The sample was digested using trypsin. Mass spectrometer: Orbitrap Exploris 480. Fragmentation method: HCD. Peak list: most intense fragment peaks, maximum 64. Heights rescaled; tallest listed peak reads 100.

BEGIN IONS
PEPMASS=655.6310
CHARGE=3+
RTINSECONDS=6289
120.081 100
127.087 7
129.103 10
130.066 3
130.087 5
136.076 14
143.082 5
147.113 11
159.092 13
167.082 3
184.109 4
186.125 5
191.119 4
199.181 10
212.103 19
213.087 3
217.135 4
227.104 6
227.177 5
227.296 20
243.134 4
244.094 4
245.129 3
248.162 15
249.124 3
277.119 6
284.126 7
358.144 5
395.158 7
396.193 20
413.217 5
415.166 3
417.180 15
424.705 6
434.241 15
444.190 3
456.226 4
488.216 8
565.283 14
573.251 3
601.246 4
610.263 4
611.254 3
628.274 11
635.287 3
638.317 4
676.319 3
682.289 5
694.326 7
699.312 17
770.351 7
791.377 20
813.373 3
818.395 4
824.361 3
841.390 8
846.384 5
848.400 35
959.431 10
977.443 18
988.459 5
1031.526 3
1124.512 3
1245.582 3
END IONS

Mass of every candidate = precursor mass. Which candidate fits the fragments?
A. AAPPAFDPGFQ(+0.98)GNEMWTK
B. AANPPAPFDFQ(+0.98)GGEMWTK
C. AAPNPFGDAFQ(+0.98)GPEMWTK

Option: C; peptide: AAPNPFGDAFQ(+0.98)GPEMWTK.

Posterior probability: 99%
Labelled peaks:
| m/z | ion |
|---|---|
| 120.081 | Imm-F |
| 129.103 | y1-H2O |
| 130.087 | y1-NH3 |
| 143.082 | b2 |
| 147.113 | y1 |
| 159.092 | Imm-W |
| 184.109 | internal PN-CO |
| 212.103 | internal PN |
| 217.135 | internal PF-CO |
| 227.104 | internal PE |
| 244.094 | internal GDA |
| 245.129 | internal PF |
| 248.162 | y2 |
| 249.124 | internal FQ(+0.98)-CO |
| 277.119 | internal FQ(+0.98) |
| 284.126 | internal Q(+0.98)GP |
| 358.144 | internal PEM |
| 396.193 | y6++ |
| 415.166 | internal GPEM |
| 417.180 | internal PFGD |
| 424.705 | y7++ |
| 434.241 | y3 |
| 456.226 | internal PNPF |
| 488.216 | internal PFGDA |
| 565.283 | y4 |
| 628.274 | internal PNPFGD |
| 635.287 | internal PFGDAF |
| 676.319 | y5-H2O |
| 694.326 | y5 |
| 770.351 | b8 |
| 791.377 | y6 |
| 824.361 | b9-NH3 |
| 841.390 | b9 |
| 848.400 | y7 |
| 959.431 | y8-H2O |
| 977.443 | y8 |
| 988.459 | b10 |
| 1124.512 | y9 |